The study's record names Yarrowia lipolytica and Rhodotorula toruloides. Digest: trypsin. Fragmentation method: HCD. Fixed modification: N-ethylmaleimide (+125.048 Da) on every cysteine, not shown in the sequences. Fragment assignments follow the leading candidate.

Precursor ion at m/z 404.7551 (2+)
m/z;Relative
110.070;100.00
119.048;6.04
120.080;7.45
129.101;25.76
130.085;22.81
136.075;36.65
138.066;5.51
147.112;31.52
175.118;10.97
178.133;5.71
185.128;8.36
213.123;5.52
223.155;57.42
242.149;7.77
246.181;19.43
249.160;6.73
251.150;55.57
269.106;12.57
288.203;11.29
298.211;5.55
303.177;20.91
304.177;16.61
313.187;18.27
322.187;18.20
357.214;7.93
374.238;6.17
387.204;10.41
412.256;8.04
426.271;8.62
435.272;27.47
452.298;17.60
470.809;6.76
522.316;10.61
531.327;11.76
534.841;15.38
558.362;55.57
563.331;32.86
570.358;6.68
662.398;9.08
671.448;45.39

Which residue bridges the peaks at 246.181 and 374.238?
For a gap of 128.057, the match is glutamine (Q), with residue mass 128.059.

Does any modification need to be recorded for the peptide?
No, nothing to report.

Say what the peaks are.
imm. H 110.070 | y1-18 129.101 | y1-17 130.085 | y1 147.112 | int LA 185.128 | a2 223.155 | int LQ 242.149 | y2 246.181 | b2 251.150 | int LAL 298.211 | b3-18 304.177 | int ALQ 313.187 | b3 322.187 | y3-17 357.214 | y3 374.238 | int ALQV 412.256 | int LALQ 426.271 | b4 435.272 | y5 558.362 | b5 563.331 | b6 662.398 | y6 671.448

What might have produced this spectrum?
  HLALQVK [very strong, 99%]

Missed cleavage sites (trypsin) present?
No missed cleavages.

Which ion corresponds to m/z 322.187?
You are looking at b3 at m/z 322.187, which corresponds to the first 3 residues (HLA), charge 1+.

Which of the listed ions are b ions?
b2, b3, b4, b5 and b6.